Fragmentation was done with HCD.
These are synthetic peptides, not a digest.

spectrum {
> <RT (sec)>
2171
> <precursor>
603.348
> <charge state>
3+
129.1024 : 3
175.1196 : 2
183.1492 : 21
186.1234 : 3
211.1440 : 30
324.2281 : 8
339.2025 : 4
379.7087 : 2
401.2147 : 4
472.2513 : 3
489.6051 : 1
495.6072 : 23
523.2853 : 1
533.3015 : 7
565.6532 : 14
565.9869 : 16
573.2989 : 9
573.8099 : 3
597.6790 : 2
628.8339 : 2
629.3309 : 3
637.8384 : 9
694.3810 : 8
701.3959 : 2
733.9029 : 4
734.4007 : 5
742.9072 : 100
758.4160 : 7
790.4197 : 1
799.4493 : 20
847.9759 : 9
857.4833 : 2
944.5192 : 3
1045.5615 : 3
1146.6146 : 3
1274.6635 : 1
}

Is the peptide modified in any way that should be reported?
No, nothing to report.

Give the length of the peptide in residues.
It has 17 residues.

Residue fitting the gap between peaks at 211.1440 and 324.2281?
Peak-to-peak difference 113.0841; matches leucine or isoleucine (L/I), residue mass 113.0841.

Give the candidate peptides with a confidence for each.
LPLPLQTTSVGKTAPER, probability 0.99

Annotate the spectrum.
175.1196 is y1+; 183.1492 is a2+; 186.1234 is GK internal; 211.1440 is b2+; 324.2281 is b3+; 339.2025 is PLQ internal; 379.7087 is y7++; 401.2147 is y3+; 472.2513 is y4+; 495.6072 is y14+++; 523.2853 is y10++; 533.3015 is y15+++; 565.6532 is y16+++; 565.9869 is y16+++ 13C; 573.2989 is y5+; 573.8099 is y11++; 628.8339 is y12-H2O++; 629.3309 is y12-NH3++; 637.8384 is y12++; 694.3810 is y13++; 701.3959 is y6+; 733.9029 is y14-H2O++; 734.4007 is y14-NH3++; 742.9072 is y14++; 758.4160 is y7+; 799.4493 is y15++; 847.9759 is y16++; 857.4833 is y8+; 944.5192 is y9+; 1045.5615 is y10+; 1146.6146 is y11+; 1274.6635 is y12+